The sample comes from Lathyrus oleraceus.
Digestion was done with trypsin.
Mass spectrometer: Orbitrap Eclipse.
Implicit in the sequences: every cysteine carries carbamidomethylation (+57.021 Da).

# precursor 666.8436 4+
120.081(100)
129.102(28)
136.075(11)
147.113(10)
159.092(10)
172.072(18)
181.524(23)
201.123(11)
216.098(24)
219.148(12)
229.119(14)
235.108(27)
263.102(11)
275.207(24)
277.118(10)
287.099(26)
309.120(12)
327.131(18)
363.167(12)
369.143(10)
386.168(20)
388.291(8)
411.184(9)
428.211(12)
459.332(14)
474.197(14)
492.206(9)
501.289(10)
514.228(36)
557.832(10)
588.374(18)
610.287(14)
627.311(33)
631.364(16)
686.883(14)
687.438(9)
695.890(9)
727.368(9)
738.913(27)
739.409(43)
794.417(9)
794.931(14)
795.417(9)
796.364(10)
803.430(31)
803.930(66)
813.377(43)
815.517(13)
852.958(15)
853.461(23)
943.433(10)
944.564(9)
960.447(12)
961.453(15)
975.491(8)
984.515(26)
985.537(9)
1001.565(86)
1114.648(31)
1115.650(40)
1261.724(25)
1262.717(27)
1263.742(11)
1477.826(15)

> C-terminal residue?
Lysine, symbol K.

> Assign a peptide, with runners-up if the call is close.
NGDVQLADFVESQFLGEQVEAIKK (confidence 0.99)

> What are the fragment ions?
ion	m/z
imm(F)	120.08
y1-H2O	129.10
y1	147.11
b2	172.07
internal VE-CO	201.12
internal SQ	216.10
internal VE	229.12
internal DF-CO	235.11
internal DF	263.10
y2	275.21
b3	287.10
internal SQF	363.17
b4-NH3	369.14
b4	386.17
y3	388.29
y4	459.33
y9^2	501.29
b5	514.23
y10^2	557.83
y5	588.37
b6-NH3	610.29
b6	627.31
y11^2	631.36
y12-NH3^2	686.88
y6	687.44
y13^2	738.91
y13^2+i	739.41
y14-H2O^2	794.42
y14^2	803.43
b8	813.38
y15^2	852.96
y15^2+i	853.46
b9-NH3	943.43
b9	960.45
y17-NH3^2	975.49
y9	1001.57
y10	1114.65
y10+i	1115.65
y11	1261.72
y11+i	1262.72

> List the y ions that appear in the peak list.
y1, y2, y3, y4, y5, y6, y9, y10, y11, y13, y14 and y15.

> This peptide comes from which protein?
Ferritin (KIW84_021040, A0A9D4YB96, Pisum sativum), residues 234 to 257.

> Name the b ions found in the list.
b2, b3, b4, b5, b6, b8 and b9.

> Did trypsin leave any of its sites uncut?
The enzyme failed to cut after K23, giving a count of 1.